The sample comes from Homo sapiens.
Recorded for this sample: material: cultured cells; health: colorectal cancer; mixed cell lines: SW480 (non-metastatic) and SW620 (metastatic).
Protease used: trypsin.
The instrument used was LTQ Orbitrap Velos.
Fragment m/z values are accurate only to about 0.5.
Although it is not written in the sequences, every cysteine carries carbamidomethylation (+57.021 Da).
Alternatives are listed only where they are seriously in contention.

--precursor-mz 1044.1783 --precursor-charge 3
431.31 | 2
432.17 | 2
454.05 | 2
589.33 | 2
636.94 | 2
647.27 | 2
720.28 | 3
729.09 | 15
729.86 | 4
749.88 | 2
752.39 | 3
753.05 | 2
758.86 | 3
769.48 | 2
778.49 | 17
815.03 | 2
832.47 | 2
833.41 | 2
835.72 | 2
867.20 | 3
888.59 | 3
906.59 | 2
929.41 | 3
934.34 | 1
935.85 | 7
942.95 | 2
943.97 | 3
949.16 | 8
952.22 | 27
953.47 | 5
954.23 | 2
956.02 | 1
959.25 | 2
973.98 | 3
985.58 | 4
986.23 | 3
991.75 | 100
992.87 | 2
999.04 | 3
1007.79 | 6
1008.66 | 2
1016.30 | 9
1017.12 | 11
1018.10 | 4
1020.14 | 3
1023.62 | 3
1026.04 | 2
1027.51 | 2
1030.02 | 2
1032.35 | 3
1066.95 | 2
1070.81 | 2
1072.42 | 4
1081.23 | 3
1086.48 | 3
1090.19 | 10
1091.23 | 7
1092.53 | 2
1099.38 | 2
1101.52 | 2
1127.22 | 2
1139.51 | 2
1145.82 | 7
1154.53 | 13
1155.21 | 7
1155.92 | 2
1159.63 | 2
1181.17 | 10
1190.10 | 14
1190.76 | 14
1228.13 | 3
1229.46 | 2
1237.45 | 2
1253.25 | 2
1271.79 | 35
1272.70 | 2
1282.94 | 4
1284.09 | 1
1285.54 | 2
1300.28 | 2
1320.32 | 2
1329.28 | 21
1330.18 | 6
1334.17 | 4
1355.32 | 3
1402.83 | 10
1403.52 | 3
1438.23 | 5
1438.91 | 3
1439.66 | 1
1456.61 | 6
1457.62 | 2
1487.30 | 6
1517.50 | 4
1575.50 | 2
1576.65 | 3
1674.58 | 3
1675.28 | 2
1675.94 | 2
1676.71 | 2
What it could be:
  ASPAFDYAEFEPHIVPSTKNPHQLFCK | almost certain
Chemical formula: C144H208N36O41S | Theoretical neutral mass: 3129.5018 Da | Share of listed intensity explained: 54% | Backbone bonds with an ion: 11 of 26 | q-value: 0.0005 | Organism: Homo sapiens
Matched peaks: 729.09 y12 2+, 752.39 b7, 778.49 y13 2+, 929.41 y7, 952.22 y16 2+ or b9, 991.75 y25 3+, 1016.30 y17 2+, 1090.19 y18 2+, 1154.53 y19 2+ or y9-NH3, 1181.17 y20-H2O 2+, 1190.10 y20 2+, 1271.79 y21 2+, 1329.28 y22 2+, 1402.83 y23 2+, 1438.23 y24 2+, 1456.61 y12, 1457.62 y12 isotope